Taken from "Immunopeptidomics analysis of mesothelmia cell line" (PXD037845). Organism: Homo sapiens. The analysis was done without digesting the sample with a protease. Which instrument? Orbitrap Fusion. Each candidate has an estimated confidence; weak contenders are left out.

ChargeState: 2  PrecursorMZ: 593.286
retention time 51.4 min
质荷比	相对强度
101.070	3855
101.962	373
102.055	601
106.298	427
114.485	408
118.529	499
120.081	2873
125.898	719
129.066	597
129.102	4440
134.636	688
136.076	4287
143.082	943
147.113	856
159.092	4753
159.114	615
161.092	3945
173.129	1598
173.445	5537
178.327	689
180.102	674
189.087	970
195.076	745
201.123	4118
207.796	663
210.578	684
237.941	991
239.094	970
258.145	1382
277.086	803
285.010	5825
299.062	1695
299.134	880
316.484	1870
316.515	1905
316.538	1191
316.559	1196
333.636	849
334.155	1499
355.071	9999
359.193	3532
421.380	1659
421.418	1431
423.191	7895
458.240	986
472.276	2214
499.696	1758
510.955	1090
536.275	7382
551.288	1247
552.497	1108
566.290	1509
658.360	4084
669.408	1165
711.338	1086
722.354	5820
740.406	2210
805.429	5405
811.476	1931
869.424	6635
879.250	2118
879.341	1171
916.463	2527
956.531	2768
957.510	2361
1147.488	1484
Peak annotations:
y1 147.113
y3 423.191
y4 536.275
y5 722.354
y6 869.424
b2 189.087
y1-18 129.102
y2-18 258.145
y3-64 359.193
y4-64 472.276
y5-64 658.360
y6-64 805.429
b3-18 299.134
a2 161.092
imm(Q) 101.070
imm(E) 102.055
imm(F) 120.081
imm(W) 159.092
Putative IDs:
- TSQFWIM[Oxidation]EK | very strong, 99%
Molecular formula: C54H80N12O16S
Share of listed intensity explained: 45%
Backbone bonds with an ion: 6 of 8
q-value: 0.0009
Protein match: BBSome complex assembly protein BBS10 (BBS10, Q8TAM1)
Protein's organism: Homo sapiens